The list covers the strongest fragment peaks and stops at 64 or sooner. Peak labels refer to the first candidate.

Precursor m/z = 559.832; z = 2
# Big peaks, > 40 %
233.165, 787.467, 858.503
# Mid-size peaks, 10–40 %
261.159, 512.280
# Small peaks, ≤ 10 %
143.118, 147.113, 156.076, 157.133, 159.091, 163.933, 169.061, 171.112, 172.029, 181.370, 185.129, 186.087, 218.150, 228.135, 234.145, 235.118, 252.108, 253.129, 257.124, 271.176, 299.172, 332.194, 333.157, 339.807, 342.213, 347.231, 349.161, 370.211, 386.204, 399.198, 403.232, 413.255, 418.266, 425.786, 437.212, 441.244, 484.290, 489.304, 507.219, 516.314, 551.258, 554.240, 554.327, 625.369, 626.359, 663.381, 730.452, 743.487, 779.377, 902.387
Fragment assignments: 143.118 [internal GI-CO], 147.113 [y1], 157.133 [internal LA-CO], 171.112 [internal GI], 185.129 [internal LA], 186.087 [internal AGG], 228.135 [internal GGI], 233.165 [a2], 234.145 [y2], 261.159 [b2], 299.172 [internal LAGG], 332.194 [b3], 347.231 [y3], 418.266 [y4], 489.304 [y5], 730.452 [y8], 787.467 [y9], 858.503 [y10]
Peptide candidates:
1) FLAGGIAAAISK - near certain
Mods: none
Cleavages seen: 8 of 11
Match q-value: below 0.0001
From protein: ADP/ATP translocase 3 (SLC25A6, P12236)
Position in protein: 12-23
Protein's organism: Homo sapiens
Peptide ends: one end was not made by the enzyme

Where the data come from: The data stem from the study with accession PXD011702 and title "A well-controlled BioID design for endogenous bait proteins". Biological source: Homo sapiens. The sample: strain: HCT116; material: cells; treatment: doxorubicin and biotin; dose: doxorubicin 1 µM; biotin 50 µM; time: 24 h; medium: McCoy's 5A with dialyzed FBS; extract: streptavidin enrichment of biotinylated proteins. Protein cleavage by trypsin. Acquisition was done on Q Exactive. The software merged each recognised isotope cluster into one peak at charge 1.